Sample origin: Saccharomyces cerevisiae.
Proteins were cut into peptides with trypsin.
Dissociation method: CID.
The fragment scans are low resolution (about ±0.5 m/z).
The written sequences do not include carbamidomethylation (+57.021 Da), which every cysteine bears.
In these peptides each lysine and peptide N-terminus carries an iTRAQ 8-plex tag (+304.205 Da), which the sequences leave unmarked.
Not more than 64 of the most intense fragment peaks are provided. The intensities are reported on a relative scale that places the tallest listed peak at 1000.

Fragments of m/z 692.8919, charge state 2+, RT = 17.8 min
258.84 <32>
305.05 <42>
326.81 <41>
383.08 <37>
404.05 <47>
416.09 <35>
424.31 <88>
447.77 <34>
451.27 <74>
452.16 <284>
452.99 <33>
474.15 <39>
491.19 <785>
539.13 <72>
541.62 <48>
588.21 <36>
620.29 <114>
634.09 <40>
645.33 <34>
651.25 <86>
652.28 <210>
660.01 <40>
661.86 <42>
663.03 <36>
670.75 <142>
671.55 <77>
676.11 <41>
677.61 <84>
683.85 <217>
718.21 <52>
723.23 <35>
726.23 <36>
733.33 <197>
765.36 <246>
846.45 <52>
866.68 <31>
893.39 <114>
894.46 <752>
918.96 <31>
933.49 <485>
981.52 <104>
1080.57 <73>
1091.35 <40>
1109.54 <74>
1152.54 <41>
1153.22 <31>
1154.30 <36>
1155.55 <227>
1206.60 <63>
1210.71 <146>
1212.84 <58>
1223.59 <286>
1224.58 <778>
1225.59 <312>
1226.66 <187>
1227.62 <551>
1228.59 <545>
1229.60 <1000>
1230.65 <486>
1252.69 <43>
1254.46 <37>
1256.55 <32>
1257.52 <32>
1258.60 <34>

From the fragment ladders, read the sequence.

Precursor record: m/z 692.8919 | charge 2+ | neutral mass 1383.769 Da.

From the C-terminus, the y series, with water plus one proton (19.018) as its origin:
y? 404.05: +385.03 = an open gap
y? 491.19: +87.14 = S
y? 620.29: +129.10 = E
y? 733.33: +113.04 = L/I
y? 846.45: +113.12 = L/I
y? 933.49: +87.04 = S
Final y -> MH+: 451.29 = F with the terminal +304.21

b series, reading in from the N-terminus, initial value a proton (1.007):
b1 452.16: +451.15 = F with the terminal +304.21
b2 539.13: +86.97 = S
b3 652.28: +113.15 = L/I
b4 765.36: +113.08 = L/I
b5 894.46: +129.10 = E
b6 981.52: +87.06 = S
b7 1109.54: +128.02 = Q
b8 1210.71: +101.17 = T
Spacing between the final b ion and MH+ minus water: 156.06 = R

The peptide FSIIESQTR is the match, with a theoretical mass of 1383.766 Da. The masses do not tell L from I, so that choice is not read from the ladders.

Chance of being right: 99%
Peak labels:
- 404.05: y3
- 491.19: y4
- 620.29: y5
- 733.33: y6
- 846.45: y7
- 933.49: y8
- 452.16: b1
- 539.13: b2
- 652.28: b3
- 765.36: b4
- 894.46: b5
- 981.52: b6
- 1109.54: b7
- 1210.71: b8
- 474.15: y4-NH3
- 424.31: a1
- 683.85: precursor-H2O++
- 452.99: b1 13C